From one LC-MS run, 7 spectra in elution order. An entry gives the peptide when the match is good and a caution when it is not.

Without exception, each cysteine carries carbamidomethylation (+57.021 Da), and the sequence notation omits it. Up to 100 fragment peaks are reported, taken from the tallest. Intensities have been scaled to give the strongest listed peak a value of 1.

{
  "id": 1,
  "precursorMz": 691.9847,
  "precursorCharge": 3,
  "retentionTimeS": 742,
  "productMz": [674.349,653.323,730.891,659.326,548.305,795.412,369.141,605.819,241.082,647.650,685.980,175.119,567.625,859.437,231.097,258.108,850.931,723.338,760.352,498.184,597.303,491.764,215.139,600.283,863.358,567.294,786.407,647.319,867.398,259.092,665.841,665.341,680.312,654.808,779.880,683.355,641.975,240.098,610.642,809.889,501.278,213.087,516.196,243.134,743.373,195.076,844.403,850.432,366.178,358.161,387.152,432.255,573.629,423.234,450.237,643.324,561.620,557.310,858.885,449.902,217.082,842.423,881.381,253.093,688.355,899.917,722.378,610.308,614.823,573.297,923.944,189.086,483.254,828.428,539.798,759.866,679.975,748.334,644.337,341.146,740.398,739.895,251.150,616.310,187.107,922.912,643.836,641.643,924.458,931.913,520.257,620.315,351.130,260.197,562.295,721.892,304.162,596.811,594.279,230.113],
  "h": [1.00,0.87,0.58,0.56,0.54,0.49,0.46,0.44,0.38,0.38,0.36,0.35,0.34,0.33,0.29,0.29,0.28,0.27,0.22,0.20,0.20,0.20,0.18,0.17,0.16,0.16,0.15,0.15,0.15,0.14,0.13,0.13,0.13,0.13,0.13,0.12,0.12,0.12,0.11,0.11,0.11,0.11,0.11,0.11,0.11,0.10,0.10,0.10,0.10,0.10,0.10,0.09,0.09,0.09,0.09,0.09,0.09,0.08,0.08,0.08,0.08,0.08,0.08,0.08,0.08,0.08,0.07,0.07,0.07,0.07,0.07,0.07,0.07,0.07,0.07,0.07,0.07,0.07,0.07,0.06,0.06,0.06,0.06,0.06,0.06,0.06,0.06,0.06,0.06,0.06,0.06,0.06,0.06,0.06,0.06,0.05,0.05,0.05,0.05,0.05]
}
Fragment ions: y(11)-H3PO4++ = 674.349; y(12)-H3PO4++ = 730.891; precursor-H3PO4+++ = 659.326; y(9)-H3PO4++ = 548.305; y(13)-H3PO4++ = 795.412; b(3)-H2O = 369.141; y(10)-H3PO4++ = 605.819; b(2)-H2O = 241.082; precursor-H2O+++ = 685.980; y(1) = 175.119; y(14)-H3PO4++ = 859.437; a(2) = 231.097; internal EQ = 258.108; y(11)++ = 723.338; b(4)-H2O = 498.184; y(9)++ = 597.303; y(8)-H3PO4++ = 491.764; internal EL-CO = 215.139; b(7)-H2O = 863.358; b(2) = 259.092; y(10)++ = 654.808; y(12)++ = 779.880; internal EQ-H2O = 240.098; y(4)-H3PO4 = 501.278; b(4) = 516.196; internal EL = 243.134; y(13)++ = 844.403; internal LHD = 366.178; b(3) = 387.152; y(3) = 432.255; y(7)-H3PO4++ = 423.234; internal HD = 253.093; y(14)-NH3++ = 899.917; internal ST = 189.086; b(6)-H2O = 748.334; internal LH = 251.150; y(2) = 304.162; internal EQ-CO = 230.113
Peptide: EEQELHDIHSTRS(ph)KER
ID confidence: 45%
Runners-up: EEQELHDIHS(ph)TRSKER, 40%; EEQELHDIHST(ph)RSKER, 10%
Measured neutral mass: 2072.932 Da

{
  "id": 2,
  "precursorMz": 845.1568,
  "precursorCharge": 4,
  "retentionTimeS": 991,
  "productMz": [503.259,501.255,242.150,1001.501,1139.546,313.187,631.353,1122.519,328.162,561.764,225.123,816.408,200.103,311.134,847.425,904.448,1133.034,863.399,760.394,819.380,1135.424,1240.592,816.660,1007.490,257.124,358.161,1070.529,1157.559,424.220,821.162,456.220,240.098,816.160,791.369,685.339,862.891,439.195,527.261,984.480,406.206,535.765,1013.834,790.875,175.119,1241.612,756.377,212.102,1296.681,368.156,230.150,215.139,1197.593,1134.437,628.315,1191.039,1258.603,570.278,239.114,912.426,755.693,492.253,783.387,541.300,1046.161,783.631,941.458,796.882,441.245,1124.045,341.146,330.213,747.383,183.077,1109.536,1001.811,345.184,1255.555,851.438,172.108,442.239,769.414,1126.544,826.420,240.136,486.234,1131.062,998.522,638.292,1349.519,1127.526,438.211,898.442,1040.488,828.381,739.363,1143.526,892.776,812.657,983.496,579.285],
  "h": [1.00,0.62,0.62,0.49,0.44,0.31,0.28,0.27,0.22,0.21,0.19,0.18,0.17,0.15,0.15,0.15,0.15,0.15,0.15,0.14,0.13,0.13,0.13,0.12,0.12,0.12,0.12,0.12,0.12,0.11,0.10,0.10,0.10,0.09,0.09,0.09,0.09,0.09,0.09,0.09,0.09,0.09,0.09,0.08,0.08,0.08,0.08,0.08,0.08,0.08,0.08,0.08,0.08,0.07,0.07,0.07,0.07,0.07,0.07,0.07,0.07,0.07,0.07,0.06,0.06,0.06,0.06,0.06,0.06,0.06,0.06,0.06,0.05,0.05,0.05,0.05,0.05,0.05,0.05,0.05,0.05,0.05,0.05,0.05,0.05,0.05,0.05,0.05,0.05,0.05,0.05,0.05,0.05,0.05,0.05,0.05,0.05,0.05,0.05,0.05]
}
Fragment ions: y(5) = 503.259; y(10)++ = 501.255; b(2) = 242.150; y(10) = 1001.501; b(3) = 313.187; y(6) = 631.353; internal QAQ = 328.162; b(2)-NH3 = 225.123; internal QA = 200.103; y(8) = 847.425; y(9) = 904.448; y(7) = 760.394; internal QQ = 257.124; y(11)-H3PO4 = 1070.529; y(12)-H3PO4 = 1157.559; y(8)++ = 424.220; internal QAQQ = 456.220; y(10)-NH3 = 984.480; y(4) = 406.206; y(11)-H3PO4++ = 535.765; y(1) = 175.119; internal PN = 212.102; internal TK = 230.150; y(23)++ = 1191.039; y(13)-H3PO4 = 1258.603; y(10)-H2O++ = 492.253; internal PSKEV = 541.300; y(30)+++ = 1046.161; b(4) = 441.245; internal PNE = 341.146; b(8)-H2O = 851.438; internal QA-CO = 172.108; b(14)++ = 769.414; precursor+++ = 1126.544; y(5)-NH3 = 486.234; y(17)-H3PO4++ = 828.381; y(10)-H2O = 983.496; y(12)-H3PO4++ = 579.285
Peptide: IQAQQQATKPSKEVSGPNETSS(ph)PGSEKPSGSR
ID confidence: 98%
Elemental formula: C135H226N43O56P
Mass error: +2.5 ppm
Backbone bonds with an ion: 13 of 31
Measured neutral mass: 3376.598 Da

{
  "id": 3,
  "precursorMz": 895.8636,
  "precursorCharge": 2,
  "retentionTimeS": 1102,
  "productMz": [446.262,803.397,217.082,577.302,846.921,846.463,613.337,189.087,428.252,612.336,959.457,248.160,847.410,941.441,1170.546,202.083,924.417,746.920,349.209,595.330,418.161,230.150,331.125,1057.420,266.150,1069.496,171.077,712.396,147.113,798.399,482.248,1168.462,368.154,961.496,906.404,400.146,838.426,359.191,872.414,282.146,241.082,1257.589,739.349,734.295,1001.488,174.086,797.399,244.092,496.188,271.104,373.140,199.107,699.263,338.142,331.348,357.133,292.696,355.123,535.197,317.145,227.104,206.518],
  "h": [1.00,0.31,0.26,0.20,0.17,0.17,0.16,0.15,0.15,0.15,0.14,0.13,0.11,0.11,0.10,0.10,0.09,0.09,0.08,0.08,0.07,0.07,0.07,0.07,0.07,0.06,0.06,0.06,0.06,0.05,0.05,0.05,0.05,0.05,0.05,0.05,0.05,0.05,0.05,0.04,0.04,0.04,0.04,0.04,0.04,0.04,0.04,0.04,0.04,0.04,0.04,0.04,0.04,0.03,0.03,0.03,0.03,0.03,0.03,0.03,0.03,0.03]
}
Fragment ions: y(4) = 446.262; y(7) = 803.397; b(2) = 217.082; y(5) = 577.302; a(2) = 189.087; y(4)-H2O = 428.252; y(9)-H3PO4 = 959.457; y(2) = 248.160; internal NS = 202.083; y(3) = 349.209; b(4) = 418.161; y(2)-H2O = 230.150; b(3) = 331.125; y(9) = 1057.420; y(1) = 147.113; y(10)-NH3 = 1168.462; b(4)-H2O = 400.146; y(8)-H3PO4 = 872.414; b(7) = 734.295; internal NS-CO = 174.086; internal EN = 244.092; internal PT = 199.107; internal STQ = 317.145; internal PE = 227.104
Peptide: SENSSTQSS(ph)PEMPTTK
ID confidence: 95%
Elemental formula: C67H112N19O34PS
Mass error: +2.7 ppm
Backbone bonds with an ion: 10 of 15
Measured neutral mass: 1789.713 Da

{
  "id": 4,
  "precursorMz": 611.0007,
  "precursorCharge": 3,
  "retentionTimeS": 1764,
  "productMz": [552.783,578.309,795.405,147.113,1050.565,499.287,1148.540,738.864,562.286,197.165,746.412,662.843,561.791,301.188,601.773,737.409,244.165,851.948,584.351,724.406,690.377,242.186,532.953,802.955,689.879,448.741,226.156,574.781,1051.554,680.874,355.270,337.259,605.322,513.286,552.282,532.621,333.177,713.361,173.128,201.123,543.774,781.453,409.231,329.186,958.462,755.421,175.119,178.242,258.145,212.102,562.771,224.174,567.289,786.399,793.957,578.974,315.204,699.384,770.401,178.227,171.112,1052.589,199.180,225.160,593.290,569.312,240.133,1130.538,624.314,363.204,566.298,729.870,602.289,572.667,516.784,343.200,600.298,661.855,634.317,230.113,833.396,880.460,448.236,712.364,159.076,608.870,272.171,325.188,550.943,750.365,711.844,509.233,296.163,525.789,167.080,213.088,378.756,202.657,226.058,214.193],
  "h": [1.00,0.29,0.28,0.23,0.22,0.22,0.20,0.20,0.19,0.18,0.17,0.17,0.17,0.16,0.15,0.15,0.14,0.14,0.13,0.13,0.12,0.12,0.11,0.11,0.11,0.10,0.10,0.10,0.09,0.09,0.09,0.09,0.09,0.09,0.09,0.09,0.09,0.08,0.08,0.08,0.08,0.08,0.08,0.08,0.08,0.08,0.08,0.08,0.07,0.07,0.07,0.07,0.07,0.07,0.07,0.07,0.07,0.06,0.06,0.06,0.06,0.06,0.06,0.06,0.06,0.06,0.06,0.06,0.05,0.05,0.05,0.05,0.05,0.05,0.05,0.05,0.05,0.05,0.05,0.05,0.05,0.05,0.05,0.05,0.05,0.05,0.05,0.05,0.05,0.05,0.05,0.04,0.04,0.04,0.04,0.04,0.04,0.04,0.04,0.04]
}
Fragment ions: y(15)++ = 795.405; y(1) = 147.113; y(10)-H3PO4 = 1050.565; y(5) = 499.287; y(10) = 1148.540; y(14)++ = 738.864; y(15)-H3PO4++ = 746.412; y(3) = 301.188; y(2) = 244.165; y(16)++ = 851.948; y(14)-H3PO4++ isotope = 690.377; b(2) = 242.186; y(16)-H3PO4++ = 802.955; y(14)-H3PO4++ = 689.879; y(2)-H2O = 226.156; y(10)++ = 574.781; b(3) = 355.270; b(3)-H2O = 337.259; precursor-NH3+++ = 605.322; internal GTA-H2O = 212.102; b(2)-H2O = 224.174; y(15)-H2O++ = 786.399; b(16)-H3PO4++ = 793.957; b(2)-NH3 = 225.160; y(10)-H2O = 1130.538; y(11)++ = 624.314; internal IGTA = 343.200; internal GTA = 230.113; internal VPQ = 325.188; y(10)-H3PO4++ = 525.789; a(2) = 214.193
Peptide: KLIGTAVPQRTS(ph)PTGPK
ID confidence: 85%
Runners-up: KLIGTAVPQRT(ph)SPTGPK, 10%
Elemental formula: C77H136N23O26P
Mass error: +2.1 ppm
Backbone bonds with an ion: 9 of 16
Measured neutral mass: 1829.980 Da

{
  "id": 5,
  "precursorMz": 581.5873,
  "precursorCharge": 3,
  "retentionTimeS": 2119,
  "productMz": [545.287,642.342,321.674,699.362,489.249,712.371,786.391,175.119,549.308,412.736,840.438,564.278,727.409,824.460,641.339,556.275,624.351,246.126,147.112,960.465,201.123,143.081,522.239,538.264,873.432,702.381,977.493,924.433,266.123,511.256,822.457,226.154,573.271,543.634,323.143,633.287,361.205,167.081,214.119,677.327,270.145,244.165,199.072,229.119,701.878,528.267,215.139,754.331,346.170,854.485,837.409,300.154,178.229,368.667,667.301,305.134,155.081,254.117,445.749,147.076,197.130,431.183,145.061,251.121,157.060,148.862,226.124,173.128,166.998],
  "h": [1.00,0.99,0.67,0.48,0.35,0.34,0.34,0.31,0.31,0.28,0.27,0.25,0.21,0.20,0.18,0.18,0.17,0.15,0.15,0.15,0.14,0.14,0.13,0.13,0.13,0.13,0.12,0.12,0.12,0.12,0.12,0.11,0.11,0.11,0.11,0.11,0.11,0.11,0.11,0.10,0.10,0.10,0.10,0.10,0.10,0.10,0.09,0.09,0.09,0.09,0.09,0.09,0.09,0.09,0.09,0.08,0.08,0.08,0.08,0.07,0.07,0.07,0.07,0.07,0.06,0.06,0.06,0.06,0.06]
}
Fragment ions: y(4) = 545.287; y(5) = 642.342; y(5)++ = 321.674; y(6) = 699.362; y(7) = 786.391; y(1) = 175.119; b(6)-H3PO4 = 556.275; y(9) = 960.465; y(8) = 873.432; y(4)-NH3 = 528.267
Peptide: ASQSS(ph)LESSSGPPCIR
ID confidence: 40%
Runners-up: ASQS(ph)SLESSSGPPCIR, 35%; AS(ph)QSSLESSSGPPCIR, 25%
Measured neutral mass: 1741.740 Da
Further peaks fit a co-eluting peptide: GQHQAHSLER (2+), giving b(5) = 522.239; y(5) = 641.339; y(6) = 712.371; y(7) = 840.438; y(8) = 977.493

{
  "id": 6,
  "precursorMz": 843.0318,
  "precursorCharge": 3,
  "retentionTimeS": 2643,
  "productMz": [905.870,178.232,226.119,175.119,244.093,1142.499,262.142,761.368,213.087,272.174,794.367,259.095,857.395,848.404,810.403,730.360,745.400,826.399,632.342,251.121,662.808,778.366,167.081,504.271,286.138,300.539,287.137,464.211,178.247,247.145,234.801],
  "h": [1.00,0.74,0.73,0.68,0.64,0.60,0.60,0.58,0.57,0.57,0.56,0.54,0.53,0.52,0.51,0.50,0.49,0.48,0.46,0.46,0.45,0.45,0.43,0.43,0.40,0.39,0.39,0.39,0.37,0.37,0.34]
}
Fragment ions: b(3) = 244.093; y(20)++ = 1142.499; y(2) = 262.142; y(6) = 761.368; b(9) = 857.395; y(7) = 848.404; y(4) = 504.271
Peptide: GDAAGDKLELSEDS(ph)PNSEQELDK
ID confidence: 60%
Runners-up: GDAAGDKLELS(ph)EDSPNSEQELDK, 30%
Measured neutral mass: 2526.074 Da

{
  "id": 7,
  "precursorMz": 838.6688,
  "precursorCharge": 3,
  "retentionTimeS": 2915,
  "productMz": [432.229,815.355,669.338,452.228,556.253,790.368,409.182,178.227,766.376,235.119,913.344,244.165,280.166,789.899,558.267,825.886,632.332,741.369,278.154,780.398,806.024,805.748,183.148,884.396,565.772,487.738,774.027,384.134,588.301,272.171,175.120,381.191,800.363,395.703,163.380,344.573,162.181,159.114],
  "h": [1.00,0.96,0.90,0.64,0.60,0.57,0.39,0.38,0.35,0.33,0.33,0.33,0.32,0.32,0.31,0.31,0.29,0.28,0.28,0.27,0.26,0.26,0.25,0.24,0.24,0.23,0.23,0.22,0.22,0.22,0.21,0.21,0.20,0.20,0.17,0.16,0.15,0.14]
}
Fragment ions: y(4) = 432.229; y(8)-H3PO4 = 815.355; b(6) = 669.338; b(8)++ = 452.228; b(5) = 556.253; b(4) = 409.182; b(7) = 766.376; internal PH = 235.119; y(8) = 913.344; y(6)-H3PO4 = 558.267; y(2) = 278.154; precursor-H3PO4+++ = 806.024; b(11)-H2O++ = 565.772; b(9)++ = 487.738; a(4) = 381.191
Peptide: DGVHFLPHASSSAQS(ph)PCGS(ph)PGMK
ID confidence: 75%
Runners-up: DGVHFLPHASS(ph)SAQSPCGS(ph)PGMK, 10%
Measured neutral mass: 2512.985 Da

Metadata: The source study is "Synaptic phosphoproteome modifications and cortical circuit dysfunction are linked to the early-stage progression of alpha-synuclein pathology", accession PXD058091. Sample: Mus musculus. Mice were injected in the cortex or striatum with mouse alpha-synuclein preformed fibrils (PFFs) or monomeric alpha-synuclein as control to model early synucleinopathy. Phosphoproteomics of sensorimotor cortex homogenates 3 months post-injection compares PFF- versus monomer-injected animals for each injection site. Digestion protease: trypsin. The mass spectrometer used was Orbitrap Fusion Lumos, with HCD as the fragmentation method.